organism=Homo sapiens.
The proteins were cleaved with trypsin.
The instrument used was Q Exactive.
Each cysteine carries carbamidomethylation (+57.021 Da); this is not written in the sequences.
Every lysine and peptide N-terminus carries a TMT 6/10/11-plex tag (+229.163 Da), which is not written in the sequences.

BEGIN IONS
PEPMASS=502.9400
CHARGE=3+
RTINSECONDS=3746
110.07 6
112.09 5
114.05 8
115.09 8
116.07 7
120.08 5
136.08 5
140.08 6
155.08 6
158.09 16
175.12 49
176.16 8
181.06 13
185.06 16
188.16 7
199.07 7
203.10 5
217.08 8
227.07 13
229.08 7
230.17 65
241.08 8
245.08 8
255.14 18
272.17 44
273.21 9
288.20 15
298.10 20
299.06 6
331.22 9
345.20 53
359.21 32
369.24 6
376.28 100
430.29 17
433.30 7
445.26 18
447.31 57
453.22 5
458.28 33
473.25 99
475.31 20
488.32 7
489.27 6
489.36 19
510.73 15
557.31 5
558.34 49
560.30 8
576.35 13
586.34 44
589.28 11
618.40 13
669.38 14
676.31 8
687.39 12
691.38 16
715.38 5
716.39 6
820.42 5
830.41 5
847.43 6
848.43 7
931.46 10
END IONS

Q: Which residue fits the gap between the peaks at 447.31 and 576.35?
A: The residue mass of glutamate (E) is 129.04, which matches the gap of 129.04.

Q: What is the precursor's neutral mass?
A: Computed: 1505.798 Da. Method: (m/z − 1.00728) × 3.

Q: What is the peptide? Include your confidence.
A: ENITEDEAK 0.99

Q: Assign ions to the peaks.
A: y1 at 376.28 | b2 at 473.25 | tag ion at 230.17 | y2 at 447.31 | a3 at 558.34 | b3 at 586.34 | b1 at 359.21 | a2 at 445.26 | y2-NH3 at 430.29 | y4 at 691.38 | b4-H2O at 669.38 | ED-H2O internal at 227.07 | y3 at 576.35 | b4 at 687.39 | b6 at 931.46 | a1 at 331.22 | ED-CO internal at 217.08 | ED internal at 245.08 | y5 at 820.42
Likely also present: DIQEDSGMEPR/3 at m/z 502.57, with y1 at 175.12 | y2 at 272.17 | b2 at 458.28 | y5 at 589.28 | y6 at 676.31 | b4 at 715.38 | b5 at 830.41